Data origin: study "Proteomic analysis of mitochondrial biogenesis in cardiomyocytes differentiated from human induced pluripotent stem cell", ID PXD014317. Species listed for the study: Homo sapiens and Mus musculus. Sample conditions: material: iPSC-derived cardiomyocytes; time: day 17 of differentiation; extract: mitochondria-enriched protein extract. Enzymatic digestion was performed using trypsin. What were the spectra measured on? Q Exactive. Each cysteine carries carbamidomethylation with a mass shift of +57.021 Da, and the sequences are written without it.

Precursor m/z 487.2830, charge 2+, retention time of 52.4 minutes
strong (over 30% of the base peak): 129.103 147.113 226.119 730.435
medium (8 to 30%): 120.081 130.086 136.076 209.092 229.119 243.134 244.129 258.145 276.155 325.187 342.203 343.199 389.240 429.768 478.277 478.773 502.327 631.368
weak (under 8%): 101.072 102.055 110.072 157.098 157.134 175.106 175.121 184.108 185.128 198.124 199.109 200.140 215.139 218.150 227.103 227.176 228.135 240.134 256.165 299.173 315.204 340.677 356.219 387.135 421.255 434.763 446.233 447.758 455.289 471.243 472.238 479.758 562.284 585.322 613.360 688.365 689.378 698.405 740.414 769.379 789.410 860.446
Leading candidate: TLQEILEK (99%)
PTMs: none; Theoretical neutral mass: 972.5492 Da; Error: +2.3 ppm; Explained intensity: 48%; Bond coverage: 6 of 7; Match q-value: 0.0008; Protein: Coiled-coil domain-containing protein 171 (Ccdc171, E9Q1U1); Location: 181-188; Taxon: Mus musculus; Residues the ladder does not order: T1-L2
What each peak is: 101.072 imm Q; 102.055 imm E; 129.103 y1-H2O; 130.086 y1-NH3; 147.113 y1; 215.139 b2; 258.145 y2-H2O; 276.155 y2; 315.204 a3; 325.187 b3-H2O; 343.199 b3; 356.219 internal EIL; 389.240 y3; 472.238 b4; 478.277 prec-H2O^2; 478.773 prec-NH3^2; 502.327 y4; 585.322 b5; 613.360 y5-H2O; 631.368 y5; 698.405 b6